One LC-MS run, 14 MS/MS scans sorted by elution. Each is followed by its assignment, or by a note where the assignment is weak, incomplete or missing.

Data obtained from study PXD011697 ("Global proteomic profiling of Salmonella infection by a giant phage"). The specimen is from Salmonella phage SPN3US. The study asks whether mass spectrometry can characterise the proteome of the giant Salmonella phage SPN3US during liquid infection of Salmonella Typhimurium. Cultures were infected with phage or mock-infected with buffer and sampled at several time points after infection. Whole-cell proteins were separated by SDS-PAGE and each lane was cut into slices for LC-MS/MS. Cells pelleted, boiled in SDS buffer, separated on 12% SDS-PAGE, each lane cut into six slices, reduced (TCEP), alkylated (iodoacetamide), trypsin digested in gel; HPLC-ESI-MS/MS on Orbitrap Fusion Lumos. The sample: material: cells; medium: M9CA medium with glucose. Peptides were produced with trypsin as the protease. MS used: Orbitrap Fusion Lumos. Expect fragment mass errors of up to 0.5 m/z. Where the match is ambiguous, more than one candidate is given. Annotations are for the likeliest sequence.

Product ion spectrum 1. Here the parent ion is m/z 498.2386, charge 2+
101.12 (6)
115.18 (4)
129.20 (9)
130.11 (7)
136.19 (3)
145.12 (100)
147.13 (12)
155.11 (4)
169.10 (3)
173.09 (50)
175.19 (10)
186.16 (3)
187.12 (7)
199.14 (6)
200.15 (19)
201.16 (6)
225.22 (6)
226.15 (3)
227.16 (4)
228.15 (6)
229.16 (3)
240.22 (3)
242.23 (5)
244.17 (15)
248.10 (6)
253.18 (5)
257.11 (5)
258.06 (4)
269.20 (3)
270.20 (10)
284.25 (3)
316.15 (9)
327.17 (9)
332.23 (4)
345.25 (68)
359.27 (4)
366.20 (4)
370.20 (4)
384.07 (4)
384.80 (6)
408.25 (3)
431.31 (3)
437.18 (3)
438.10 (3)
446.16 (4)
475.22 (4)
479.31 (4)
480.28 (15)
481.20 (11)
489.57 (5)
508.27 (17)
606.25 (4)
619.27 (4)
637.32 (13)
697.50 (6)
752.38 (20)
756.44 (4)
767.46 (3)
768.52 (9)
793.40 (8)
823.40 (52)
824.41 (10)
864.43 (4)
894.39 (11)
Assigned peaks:
145.12  a2
345.25  y3
823.40  y7
173.09  b2
752.38  y6
508.27  y4
244.17  b3
637.32  y5
147.13  y1
894.39  y8
824.41  y7 M+1
129.20  y1-H2O
327.17  y3-H2O
248.10  y2
155.11  b2-H2O
619.27  y5-H2O
359.27  b4
136.19  imm(Y)
Suggested sequence: TAADEYPTK
Match probability: 99%
Calculated monoisotopic mass: 994.4607 Da; Intensity explained: 62%; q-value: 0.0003; Neutral mass: 994.463 Da

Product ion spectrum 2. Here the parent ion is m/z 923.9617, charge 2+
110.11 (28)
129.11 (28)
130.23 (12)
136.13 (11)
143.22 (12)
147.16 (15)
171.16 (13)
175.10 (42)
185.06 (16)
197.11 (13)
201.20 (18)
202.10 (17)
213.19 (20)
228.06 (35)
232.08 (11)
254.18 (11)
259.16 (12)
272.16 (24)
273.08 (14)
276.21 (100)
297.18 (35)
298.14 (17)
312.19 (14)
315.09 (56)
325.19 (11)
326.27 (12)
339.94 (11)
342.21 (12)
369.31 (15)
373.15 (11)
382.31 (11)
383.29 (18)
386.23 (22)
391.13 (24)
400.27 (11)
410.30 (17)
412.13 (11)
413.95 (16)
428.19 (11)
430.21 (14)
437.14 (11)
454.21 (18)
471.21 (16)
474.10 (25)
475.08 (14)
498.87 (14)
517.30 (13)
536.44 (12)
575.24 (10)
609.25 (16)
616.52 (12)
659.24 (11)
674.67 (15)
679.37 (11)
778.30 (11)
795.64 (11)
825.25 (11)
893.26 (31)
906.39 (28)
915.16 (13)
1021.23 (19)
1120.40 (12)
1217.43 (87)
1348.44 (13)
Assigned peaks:
276.21  y2
1217.43  y10
315.09  b3
175.10  y1
228.06  b2
297.18  b3-H2O
893.26  y7
391.13  y3
1021.23  y8
410.30  b4-H2O
471.21  a5
609.25  y10²⁺
674.67  y11²⁺
1348.44  y11
915.16  precursor-H2O²⁺
259.16  y2-NH3
1120.40  y9
428.19  b4
400.27  a4
373.15  y3-H2O
Suggested sequence: LNSLAMPVKNEVC[+57.0215]DTR
Match probability: 80%
Other candidates: INSLAMPVKNEVC[+57.0215]DTR (20%)
Mass alone cannot separate the I and L versions.
Neutral mass: 1845.909 Da

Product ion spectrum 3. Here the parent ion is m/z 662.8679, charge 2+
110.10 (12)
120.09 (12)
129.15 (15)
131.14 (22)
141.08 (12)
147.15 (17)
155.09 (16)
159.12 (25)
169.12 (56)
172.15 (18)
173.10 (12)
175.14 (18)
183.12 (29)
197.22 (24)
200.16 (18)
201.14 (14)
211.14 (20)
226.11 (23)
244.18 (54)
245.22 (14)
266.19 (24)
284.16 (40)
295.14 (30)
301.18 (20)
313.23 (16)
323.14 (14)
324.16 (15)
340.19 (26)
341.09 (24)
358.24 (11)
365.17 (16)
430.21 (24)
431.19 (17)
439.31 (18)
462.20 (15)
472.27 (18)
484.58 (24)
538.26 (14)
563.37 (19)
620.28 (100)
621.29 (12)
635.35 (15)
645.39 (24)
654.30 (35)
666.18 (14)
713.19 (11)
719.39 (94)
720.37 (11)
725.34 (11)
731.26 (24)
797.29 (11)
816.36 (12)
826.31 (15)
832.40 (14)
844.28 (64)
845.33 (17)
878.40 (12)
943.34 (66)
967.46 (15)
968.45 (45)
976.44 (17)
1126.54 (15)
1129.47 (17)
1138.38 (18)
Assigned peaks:
244.18  y2
654.30  precursor-H2O²⁺
183.12  b2-NH3
340.19  b4-H2O
159.12  imm(W)
430.21  y3
484.58  y8²⁺
226.11  y2-H2O
563.37  y10²⁺
200.16  b2
172.15  a2
147.15  y1
129.15  y1-H2O
967.46  y8
878.40  b9-NH3
358.24  b4
Suggested sequence: QAGTPLEVVWPK
Match probability: 90%
Calculated monoisotopic mass: 1323.7187 Da; Intensity explained: 24%; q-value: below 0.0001; Neutral mass: 1323.721 Da

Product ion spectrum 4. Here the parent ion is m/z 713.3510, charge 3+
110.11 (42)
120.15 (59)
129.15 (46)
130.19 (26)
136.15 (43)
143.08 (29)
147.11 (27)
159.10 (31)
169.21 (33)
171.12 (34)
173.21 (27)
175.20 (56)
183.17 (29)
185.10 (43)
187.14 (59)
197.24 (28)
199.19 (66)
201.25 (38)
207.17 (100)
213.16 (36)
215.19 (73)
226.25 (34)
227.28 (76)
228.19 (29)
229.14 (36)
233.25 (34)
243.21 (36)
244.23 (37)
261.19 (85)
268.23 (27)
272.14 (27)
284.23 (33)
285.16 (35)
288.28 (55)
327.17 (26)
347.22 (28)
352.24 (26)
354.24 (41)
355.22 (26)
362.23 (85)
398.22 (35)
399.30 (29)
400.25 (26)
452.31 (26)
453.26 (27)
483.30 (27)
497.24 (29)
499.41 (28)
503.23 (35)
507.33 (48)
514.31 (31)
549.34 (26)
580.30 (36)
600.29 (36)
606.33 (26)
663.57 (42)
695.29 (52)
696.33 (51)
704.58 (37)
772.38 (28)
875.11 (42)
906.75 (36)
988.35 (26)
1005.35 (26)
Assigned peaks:
227.28  b2
199.19  a2
175.20  y1
288.28  y2
159.10  imm(W)
1005.35  y8
Suggested sequence: LLVPPAWQNNPDM[+15.9949]DQDLR
Match probability: 90%
Calculated monoisotopic mass: 2137.0262 Da; Intensity explained: 12%; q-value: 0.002; Neutral mass: 2137.031 Da

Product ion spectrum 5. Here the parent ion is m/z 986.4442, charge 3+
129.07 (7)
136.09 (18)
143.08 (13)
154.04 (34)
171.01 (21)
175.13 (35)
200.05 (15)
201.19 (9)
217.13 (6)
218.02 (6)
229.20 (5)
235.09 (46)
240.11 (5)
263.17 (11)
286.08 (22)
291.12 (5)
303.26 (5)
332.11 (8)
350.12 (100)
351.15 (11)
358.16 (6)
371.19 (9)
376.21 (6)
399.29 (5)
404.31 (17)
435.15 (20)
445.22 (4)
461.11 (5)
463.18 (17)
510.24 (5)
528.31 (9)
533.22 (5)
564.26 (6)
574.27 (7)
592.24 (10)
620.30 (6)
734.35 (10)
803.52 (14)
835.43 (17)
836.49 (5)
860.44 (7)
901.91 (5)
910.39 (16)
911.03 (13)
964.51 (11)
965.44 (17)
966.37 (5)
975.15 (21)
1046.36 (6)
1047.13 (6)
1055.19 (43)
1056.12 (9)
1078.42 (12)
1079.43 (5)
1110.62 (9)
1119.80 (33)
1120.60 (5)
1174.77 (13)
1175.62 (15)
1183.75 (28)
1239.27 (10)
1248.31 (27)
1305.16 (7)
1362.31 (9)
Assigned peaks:
350.12  b3
235.09  b2
1055.19  y17²⁺
175.13  y1
1119.80  y18²⁺
1183.75  y19²⁺
1248.31  y20²⁺
975.15  y16²⁺
835.43  y7
404.31  y3
463.18  b4
910.39  y15²⁺
803.52  y13²⁺
1078.42  y9
351.15  b3 M+1
964.51  y8
592.24  b5
1239.27  y20-H2O²⁺ or b10
734.35  y6
1362.31  y22²⁺
1110.62  y18-H2O²⁺
332.11  b3-H2O
574.27  b5-H2O
620.30  y5
217.13  b2-H2O
564.26  a5
836.49  y7 M+1
533.22  y4
1079.43  y9 M+1
303.26  y2
445.22  b4-H2O
Suggested sequence: SM[+15.9949]DLEQEC[+57.0215]ETLREELNETNSETKR
Match probability: 99%
Calculated monoisotopic mass: 2956.3026 Da; Intensity explained: 62%; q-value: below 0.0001; Neutral mass: 2956.311 Da

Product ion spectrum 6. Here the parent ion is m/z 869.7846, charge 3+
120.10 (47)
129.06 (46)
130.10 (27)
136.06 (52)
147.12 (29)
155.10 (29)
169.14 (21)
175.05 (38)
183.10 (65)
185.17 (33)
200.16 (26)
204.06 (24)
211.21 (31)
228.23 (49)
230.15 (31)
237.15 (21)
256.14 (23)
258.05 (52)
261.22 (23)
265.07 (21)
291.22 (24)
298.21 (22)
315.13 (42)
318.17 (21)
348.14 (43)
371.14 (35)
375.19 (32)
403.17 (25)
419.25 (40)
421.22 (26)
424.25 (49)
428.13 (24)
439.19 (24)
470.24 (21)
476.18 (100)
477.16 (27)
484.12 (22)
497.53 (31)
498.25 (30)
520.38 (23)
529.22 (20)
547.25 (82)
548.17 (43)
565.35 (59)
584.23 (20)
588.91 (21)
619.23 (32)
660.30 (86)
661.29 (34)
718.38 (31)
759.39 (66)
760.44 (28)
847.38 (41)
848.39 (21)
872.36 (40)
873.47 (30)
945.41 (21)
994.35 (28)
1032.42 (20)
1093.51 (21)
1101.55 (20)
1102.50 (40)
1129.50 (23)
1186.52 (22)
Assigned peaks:
476.18  y6
660.30  y8
547.25  y7
759.39  y9
565.35  y12²⁺
228.23  b2
120.10  imm(F)
129.06  y1-H2O
348.14  y4
419.25  y5
872.36  y10
661.29  y8 M+1
147.12  y1
760.44  y9 M+1
477.16  y6 M+1
200.16  a2
204.06  y2
291.22  y3
1129.50  y12
1186.52  y13
945.41  b9
529.22  y7-H2O
1032.42  y11
Suggested sequence: LNPGQQHAVEFVTGPC[+57.0215]LVLAGAGSGK
Match probability: 99%
Calculated monoisotopic mass: 2606.3275 Da; Intensity explained: 44%; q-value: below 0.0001; Neutral mass: 2606.332 Da

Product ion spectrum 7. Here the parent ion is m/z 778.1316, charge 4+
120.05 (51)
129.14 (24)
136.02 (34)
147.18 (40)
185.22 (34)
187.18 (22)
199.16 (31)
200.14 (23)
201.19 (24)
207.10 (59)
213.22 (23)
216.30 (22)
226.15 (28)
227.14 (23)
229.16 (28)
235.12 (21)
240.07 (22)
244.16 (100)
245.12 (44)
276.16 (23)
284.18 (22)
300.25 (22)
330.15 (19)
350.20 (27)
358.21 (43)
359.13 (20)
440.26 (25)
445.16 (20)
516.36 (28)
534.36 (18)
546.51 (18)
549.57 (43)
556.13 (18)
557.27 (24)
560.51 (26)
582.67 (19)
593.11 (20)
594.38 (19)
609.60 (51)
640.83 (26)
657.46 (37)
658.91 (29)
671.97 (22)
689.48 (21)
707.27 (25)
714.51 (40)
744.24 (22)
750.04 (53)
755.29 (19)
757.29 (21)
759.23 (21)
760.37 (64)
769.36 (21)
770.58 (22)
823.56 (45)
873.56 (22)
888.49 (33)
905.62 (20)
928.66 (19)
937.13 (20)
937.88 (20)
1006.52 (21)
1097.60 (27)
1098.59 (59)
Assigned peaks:
244.16  y2
207.10  a2
750.04  y14²⁺
120.05  imm(F)
823.56  y15²⁺
549.57  y15³⁺
147.18  y1
657.46  y12²⁺
888.49  y24³⁺
226.15  y2-H2O
350.20  b3
707.27  b6
129.14  y1-H2O
1006.52  b9-H2O
235.12  b2
937.88  y17²⁺
593.11  y11²⁺
594.38  b5
582.67  y16³⁺
534.36  y5-NH3
Suggested sequence: SFDPM[+15.9949]ISETLVEVM[+15.9949]NAEGPQLHTHAVPK
Match probability: 99%
Calculated monoisotopic mass: 3108.4896 Da; Intensity explained: 37%; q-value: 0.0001; Neutral mass: 3108.497 Da

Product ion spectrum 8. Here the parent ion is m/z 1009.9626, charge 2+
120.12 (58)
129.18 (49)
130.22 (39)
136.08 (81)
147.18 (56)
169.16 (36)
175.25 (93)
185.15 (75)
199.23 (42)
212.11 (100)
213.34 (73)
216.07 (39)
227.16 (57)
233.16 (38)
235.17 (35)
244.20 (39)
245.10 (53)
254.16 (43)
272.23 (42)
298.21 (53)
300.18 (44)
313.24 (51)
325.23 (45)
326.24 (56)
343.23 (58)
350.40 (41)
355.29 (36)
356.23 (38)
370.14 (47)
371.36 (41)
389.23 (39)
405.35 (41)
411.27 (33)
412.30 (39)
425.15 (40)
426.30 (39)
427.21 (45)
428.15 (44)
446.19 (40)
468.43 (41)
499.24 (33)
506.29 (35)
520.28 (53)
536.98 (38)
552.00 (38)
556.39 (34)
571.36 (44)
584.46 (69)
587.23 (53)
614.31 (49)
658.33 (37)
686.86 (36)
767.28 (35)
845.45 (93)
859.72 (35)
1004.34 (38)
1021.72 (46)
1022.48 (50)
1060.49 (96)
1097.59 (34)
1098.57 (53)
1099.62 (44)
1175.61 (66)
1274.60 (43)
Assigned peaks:
1060.49  y10
175.25  y1
845.45  y7
1175.61  y11
245.10  b2
520.28  y4
1274.60  y12
405.35  y3
446.19  b4
Suggested sequence: DENSWLVDGGTPIDDVMR
Match probability: 99%
Calculated monoisotopic mass: 2017.9051 Da; Intensity explained: 19%; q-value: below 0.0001; Neutral mass: 2017.911 Da

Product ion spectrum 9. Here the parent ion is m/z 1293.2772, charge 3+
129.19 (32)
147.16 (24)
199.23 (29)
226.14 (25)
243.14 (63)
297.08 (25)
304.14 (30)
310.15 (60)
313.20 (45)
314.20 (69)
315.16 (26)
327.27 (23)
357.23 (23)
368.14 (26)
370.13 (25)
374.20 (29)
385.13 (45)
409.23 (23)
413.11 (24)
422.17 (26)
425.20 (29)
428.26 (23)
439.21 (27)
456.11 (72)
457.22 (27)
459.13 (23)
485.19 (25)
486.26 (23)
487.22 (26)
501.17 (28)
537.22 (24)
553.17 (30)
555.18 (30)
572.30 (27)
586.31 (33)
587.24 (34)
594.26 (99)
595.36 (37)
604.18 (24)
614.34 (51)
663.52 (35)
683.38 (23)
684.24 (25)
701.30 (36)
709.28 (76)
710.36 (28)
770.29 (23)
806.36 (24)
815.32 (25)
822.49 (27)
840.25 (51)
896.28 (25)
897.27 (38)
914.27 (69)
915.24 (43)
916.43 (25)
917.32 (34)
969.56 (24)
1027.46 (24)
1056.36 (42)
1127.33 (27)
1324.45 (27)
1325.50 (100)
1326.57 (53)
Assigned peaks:
594.26  y5
456.11  b5
314.20  b3
914.27  b10
243.14  b2
310.15  y2
614.34  y11²⁺
385.13  b4
915.24  b10 M+1
595.36  y5 M+1
701.30  b8
587.24  b6
917.32  b19²⁺
457.22  b5 M+1
1324.45  y12
439.21  b5-NH3
368.14  b4-NH3
815.32  b9
226.14  b2-NH3
684.24  b8-NH3
896.28  b10-H2O
297.08  b3-NH3
537.22  y4
147.16  y1
1027.46  b11
409.23  y3
Suggested sequence: NQAAAMGGNVLYGVSSPSQGMLSSFVPTASEMNGQVYK
Match probability: 90%
Calculated monoisotopic mass: 3876.8121 Da; Intensity explained: 46%; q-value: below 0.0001; Neutral mass: 3876.810 Da

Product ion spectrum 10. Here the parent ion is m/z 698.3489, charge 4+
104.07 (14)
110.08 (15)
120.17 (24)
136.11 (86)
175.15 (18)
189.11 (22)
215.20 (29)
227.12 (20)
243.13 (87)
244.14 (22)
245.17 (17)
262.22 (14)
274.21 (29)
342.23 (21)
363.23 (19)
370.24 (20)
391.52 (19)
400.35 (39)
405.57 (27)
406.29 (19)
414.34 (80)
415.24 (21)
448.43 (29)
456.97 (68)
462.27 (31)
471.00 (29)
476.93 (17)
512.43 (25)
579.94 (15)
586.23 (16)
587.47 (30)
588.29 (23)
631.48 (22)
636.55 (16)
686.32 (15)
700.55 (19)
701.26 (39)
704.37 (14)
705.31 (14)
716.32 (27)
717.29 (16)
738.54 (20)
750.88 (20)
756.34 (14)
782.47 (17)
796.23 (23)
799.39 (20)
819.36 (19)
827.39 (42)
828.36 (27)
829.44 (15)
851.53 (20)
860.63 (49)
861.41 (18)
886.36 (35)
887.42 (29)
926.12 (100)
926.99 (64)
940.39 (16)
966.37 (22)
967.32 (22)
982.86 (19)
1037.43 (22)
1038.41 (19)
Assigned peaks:
926.12  y16²⁺
414.34  b7²⁺
860.63  y15²⁺
827.39  b7
400.35  b3
462.27  y4
471.00  b8²⁺
828.36  b7 M+1
120.17  imm(F)
796.23  y14²⁺
1037.43  y9
966.37  y8
631.48  y11²⁺
738.54  y13²⁺ or b6-H2O
982.86  y17²⁺
819.36  y7
363.23  y3
175.15  y1
940.39  b8
110.08  imm(H)
686.32  y6-H2O
756.34  b6
262.22  y2
104.07  imm(M)
704.37  y6
Suggested sequence: KRDEINAIMEDTLSHAFDEIVTSR
Match probability: 99%
Calculated monoisotopic mass: 2789.3654 Da; Intensity explained: 40%; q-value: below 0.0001; From protein: Uncharacterized protein (SPN3US_0262, G5DF05); Location: 367-390; Species: Salmonella phage; Neutral mass: 2789.366 Da

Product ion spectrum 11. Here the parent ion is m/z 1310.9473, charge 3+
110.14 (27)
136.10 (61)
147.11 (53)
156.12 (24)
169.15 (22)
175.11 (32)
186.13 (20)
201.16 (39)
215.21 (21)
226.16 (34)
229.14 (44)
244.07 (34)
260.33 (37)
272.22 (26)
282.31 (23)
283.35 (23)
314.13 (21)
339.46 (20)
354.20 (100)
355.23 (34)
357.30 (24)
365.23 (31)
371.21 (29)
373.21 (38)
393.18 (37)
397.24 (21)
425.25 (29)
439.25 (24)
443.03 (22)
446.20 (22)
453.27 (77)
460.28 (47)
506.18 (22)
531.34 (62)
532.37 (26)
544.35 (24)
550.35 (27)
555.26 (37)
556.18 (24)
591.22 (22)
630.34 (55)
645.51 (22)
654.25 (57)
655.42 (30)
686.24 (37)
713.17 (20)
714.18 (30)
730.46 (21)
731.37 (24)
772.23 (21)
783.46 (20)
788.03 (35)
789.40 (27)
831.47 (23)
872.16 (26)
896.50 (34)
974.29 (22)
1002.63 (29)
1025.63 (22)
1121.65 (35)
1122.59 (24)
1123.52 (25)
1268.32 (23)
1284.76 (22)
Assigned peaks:
354.20  b3
453.27  b4
531.34  y5
136.10  imm(Y)
630.34  y6
147.11  y1
460.28  y4
373.21  y3
260.33  y2
686.24  b7-H2O
1121.65  y10
355.23  b3 M+1
365.23  y7²⁺
425.25  a4
789.40  a8
550.35  b5
110.14  imm(H)
532.37  y5 M+1
1122.59  y10 M+1
1284.76  y11
Suggested sequence: TDHVPPGLSSDELESYNDYDNANLYNDYVVASLIK
Match probability: 90%
Calculated monoisotopic mass: 3929.8119 Da; Intensity explained: 42%; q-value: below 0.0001; Neutral mass: 3929.820 Da

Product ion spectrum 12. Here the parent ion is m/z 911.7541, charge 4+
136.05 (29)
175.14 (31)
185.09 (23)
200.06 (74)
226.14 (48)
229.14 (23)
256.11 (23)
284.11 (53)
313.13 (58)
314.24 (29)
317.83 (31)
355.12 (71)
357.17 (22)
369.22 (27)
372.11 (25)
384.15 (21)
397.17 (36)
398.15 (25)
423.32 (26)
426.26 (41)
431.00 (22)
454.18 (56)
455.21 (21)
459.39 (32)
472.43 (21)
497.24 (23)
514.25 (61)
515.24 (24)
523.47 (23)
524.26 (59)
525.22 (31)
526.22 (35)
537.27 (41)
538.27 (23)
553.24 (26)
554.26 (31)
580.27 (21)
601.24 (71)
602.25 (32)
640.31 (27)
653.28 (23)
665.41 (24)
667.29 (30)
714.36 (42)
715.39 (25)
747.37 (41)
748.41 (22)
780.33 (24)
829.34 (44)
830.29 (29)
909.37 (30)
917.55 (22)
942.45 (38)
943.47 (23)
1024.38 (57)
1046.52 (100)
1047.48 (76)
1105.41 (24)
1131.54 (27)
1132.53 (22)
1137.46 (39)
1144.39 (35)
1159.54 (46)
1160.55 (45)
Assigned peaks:
1046.52  b10
1047.48  b10 M+1
601.24  y5
514.25  y4
1159.54  b11
829.34  y7
714.36  y6
747.37  b7
537.27  b5
942.45  y8
459.39  b9²⁺
602.25  y5 M+1
317.83  b6²⁺
175.14  y1
830.29  y7 M+1
136.05  imm(Y)
369.22  b3
553.24  y9²⁺
715.39  y6 M+1
1105.41  y9
515.24  y4 M+1
497.24  y4-NH3
943.47  y8 M+1
256.11  b2
185.09  b3²⁺
748.41  b7 M+1
917.55  b9
431.00  b8²⁺
580.27  b11²⁺
Suggested sequence: RVIPAPLLGEIPWLGVSPSQAATGQYLDLSPLER
Match probability: 90%
Calculated monoisotopic mass: 3642.9774 Da; Intensity explained: 46%; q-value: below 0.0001; Neutral mass: 3642.987 Da

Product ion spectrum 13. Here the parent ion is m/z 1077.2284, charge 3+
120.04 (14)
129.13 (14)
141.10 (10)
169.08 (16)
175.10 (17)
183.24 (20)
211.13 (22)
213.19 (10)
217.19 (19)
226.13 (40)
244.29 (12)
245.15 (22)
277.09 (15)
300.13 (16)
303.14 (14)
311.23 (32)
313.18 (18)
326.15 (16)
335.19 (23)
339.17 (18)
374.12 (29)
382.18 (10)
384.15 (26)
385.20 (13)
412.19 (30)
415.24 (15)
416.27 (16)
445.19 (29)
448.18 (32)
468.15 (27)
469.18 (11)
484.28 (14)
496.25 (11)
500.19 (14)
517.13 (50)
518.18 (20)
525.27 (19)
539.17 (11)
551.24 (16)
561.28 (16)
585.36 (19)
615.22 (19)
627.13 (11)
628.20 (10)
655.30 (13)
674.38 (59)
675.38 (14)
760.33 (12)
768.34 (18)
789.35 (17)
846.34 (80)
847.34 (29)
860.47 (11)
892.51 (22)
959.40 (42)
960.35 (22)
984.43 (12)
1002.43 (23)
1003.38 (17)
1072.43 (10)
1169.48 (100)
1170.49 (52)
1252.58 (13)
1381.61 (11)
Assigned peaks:
1169.48  y10
846.34  y7
674.38  y5
1170.49  y10 M+1
959.40  y8
226.13  b2-H2O
448.18  y3
847.34  y7 M+1
335.19  y2
1002.43  b9
960.35  y8 M+1
892.51  y16²⁺
585.36  y10²⁺
313.18  a3
768.34  b7
175.10  y1
789.35  y6
1003.38  b9 M+1
561.28  y4
120.04  imm(F)
675.38  y5 M+1
655.30  b6
984.43  b9-H2O
539.17  b5-NH3
1072.43  y9
Suggested sequence: DKPTNVLSFPFEAPAGIEM[+15.9949]PLLGDLIIC[+57.0215]R
Match probability: 99%
Calculated monoisotopic mass: 3228.6563 Da; Intensity explained: 51%; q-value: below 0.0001; Neutral mass: 3228.663 Da

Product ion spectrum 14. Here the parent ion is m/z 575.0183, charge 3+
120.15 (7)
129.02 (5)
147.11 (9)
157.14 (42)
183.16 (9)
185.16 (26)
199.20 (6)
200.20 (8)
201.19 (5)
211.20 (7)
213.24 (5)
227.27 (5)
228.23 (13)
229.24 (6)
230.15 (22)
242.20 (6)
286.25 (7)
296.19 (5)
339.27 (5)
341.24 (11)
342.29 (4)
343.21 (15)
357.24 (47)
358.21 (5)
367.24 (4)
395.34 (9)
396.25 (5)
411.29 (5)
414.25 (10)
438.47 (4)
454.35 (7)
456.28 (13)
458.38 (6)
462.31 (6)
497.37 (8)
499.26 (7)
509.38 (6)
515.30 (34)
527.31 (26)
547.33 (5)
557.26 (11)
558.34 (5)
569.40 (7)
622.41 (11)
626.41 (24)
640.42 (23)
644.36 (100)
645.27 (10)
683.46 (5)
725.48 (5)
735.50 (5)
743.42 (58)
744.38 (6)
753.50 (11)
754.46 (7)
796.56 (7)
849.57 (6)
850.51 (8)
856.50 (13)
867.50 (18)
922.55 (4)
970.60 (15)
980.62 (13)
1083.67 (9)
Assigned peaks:
644.36  y6
743.42  y7
357.24  y3
157.14  a2
515.30  y5
527.31  b5
185.16  b2
626.41  y6-H2O
640.42  b6
867.50  b8
970.60  y9
856.50  y8
980.62  b9
753.50  b7
622.41  b6-H2O
414.25  b4
645.27  y6 M+1
147.11  y1
1083.67  y10
850.51  b8-NH3
497.37  y5-H2O
286.25  b3
754.46  b7 M+1
849.57  b8-H2O
744.38  y7 M+1
509.38  b5-H2O
242.20  y2-H2O
458.38  y4
358.21  y3 M+1
735.50  b7-H2O
339.27  y3-H2O
Suggested sequence: AITQLILNLVEGTPIK
Match probability: 99%
Calculated monoisotopic mass: 1722.0291 Da; Intensity explained: 70%; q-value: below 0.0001; Neutral mass: 1722.033 Da